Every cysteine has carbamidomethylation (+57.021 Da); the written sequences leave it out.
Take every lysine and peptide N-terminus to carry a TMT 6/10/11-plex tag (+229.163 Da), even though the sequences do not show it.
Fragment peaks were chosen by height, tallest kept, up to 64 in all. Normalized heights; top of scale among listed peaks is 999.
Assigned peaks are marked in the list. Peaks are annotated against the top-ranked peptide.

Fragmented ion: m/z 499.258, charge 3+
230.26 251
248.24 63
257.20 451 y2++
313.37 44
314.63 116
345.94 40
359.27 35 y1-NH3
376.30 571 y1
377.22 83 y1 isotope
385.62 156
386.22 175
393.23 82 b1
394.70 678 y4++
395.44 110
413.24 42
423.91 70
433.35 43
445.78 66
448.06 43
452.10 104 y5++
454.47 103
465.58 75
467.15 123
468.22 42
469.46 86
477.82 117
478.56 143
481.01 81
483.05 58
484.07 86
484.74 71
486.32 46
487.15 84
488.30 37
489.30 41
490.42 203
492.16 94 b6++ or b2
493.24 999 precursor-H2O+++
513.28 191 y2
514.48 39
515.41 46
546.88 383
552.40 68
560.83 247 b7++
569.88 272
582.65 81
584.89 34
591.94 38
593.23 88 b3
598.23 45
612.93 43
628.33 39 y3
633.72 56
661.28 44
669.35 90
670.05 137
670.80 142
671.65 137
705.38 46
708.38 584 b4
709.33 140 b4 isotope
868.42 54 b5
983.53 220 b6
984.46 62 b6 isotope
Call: YVTDCDHK
Certainty: near certain
Modifications: only the fixed ones | Elemental formula: C59[13C]8H104N14[15N]2O20S | Explained intensity: 52% | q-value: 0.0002 | Protein: RNA-binding protein Luc7 2 (PAPYR_2228, A0ABQ8UTZ1) | Order not shown by the fragments: V2-T3

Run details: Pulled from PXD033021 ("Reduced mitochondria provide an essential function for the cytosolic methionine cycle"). Sample species: Paratrimastix pyriformis. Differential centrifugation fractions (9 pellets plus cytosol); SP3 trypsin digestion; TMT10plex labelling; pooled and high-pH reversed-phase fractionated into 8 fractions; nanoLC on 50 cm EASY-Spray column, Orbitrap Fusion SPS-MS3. Peptides were produced with trypsin as the protease. Instrument used: Orbitrap Fusion. Fragmentation used: CID. Fragment tolerance: 0.5 m/z.